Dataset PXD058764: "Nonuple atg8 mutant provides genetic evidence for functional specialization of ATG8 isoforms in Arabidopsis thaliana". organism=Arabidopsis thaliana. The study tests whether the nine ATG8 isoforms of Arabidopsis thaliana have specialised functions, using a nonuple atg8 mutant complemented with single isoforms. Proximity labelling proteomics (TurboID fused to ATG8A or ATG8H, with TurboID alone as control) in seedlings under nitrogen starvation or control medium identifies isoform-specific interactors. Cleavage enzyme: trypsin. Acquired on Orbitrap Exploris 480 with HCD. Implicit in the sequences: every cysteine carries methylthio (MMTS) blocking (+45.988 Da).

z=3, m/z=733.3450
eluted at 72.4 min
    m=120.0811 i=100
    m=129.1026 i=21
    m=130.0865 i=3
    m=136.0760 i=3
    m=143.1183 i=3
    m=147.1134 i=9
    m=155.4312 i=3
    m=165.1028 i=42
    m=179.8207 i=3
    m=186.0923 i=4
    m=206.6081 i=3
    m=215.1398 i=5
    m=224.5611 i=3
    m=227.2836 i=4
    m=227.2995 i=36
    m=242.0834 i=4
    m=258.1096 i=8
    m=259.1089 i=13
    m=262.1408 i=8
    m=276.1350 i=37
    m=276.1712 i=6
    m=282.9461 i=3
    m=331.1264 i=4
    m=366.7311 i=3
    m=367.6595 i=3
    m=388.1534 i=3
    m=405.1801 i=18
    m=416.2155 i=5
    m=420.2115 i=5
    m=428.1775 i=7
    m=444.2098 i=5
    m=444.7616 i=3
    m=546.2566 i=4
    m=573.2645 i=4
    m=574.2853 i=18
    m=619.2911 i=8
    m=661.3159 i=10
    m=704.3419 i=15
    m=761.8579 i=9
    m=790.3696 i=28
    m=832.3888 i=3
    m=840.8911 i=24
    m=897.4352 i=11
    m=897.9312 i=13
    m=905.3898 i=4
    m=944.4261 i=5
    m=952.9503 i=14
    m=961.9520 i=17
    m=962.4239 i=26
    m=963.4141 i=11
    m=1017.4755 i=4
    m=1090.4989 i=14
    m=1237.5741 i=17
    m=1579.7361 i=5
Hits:
* FQELTGN[Deamidated]GIFKGDESPGSADK - 99%
Formula: C95H144N24O36
Error: -2.0 ppm
Bonds covered: 15 of 20
Residues whose order the peaks leave open: F1-Q2, G8-I9, K11-G12, P16-G17, S18-A19
Marked peaks: imm F at 120.0811; b2 at 276.1350; y8 at 790.3696; y17++ at 840.8911; y1-H2O at 129.1026; b3 at 405.1801; y6 at 574.2853; y12 at 1237.5741; y19++ at 961.9520; y14++ at 704.3419; y19-H2O++ at 952.9503; y11 at 1090.4989; y18++ iso1 at 897.9312; b2-NH3 at 259.1089; y18++ at 897.4352; y7 at 661.3159; y15++ at 761.8579; y1 at 147.1134; y12++ at 619.2911; y2 at 262.1408; int(QE) at 258.1096; int(PGSAD) at 428.1775; int(FK) at 276.1712; int(LT) at 215.1398; y16 at 1579.7361; y4 at 420.2115; y9 at 905.3898; int(TGN[Deamidated]G) at 331.1264; y1-NH3 at 130.0865; y17-NH3++ at 832.3888; b3-NH3 at 388.1534